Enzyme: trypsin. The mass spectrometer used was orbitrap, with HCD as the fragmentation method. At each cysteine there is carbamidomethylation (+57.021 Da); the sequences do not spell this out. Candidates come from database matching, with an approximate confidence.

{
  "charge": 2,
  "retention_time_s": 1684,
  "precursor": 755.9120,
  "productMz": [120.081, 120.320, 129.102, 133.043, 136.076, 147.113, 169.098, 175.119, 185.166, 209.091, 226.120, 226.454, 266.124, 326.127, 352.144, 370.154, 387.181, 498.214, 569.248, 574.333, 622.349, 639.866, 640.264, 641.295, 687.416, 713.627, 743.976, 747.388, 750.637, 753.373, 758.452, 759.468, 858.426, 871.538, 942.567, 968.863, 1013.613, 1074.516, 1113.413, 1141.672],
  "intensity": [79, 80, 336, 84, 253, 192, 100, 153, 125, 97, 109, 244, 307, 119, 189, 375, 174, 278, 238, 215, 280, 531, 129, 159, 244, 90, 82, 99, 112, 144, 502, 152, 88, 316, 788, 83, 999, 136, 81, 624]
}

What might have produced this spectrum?
MTHQAAIALGQTLR, probability 0.99

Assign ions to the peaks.
175.119 is y1 | 574.333 is y5 | 687.416 is y6 | 758.452 is y7 | 871.538 is y8 | 942.567 is y9 | 1013.613 is y10 | 1141.672 is y11 | 639.866 is y12++ | 370.154 is b3 | 498.214 is b4 | 569.248 is b5 | 753.373 is b7 | 352.144 is b3-H2O | 266.124 is internal-HQ

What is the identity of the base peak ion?
The peak at m/z 1013.613 is the ion y10, which here means the last 10 residues (AAIALGQTLR), charge 1+.

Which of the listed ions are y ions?
y1, y5, y6, y7, y8, y9, y10, y11 and y12.

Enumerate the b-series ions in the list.
b3, b4, b5 and b7.

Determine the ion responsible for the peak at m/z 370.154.
m/z 370.154 = b3; the first 3 residues (MTH), charge 1+.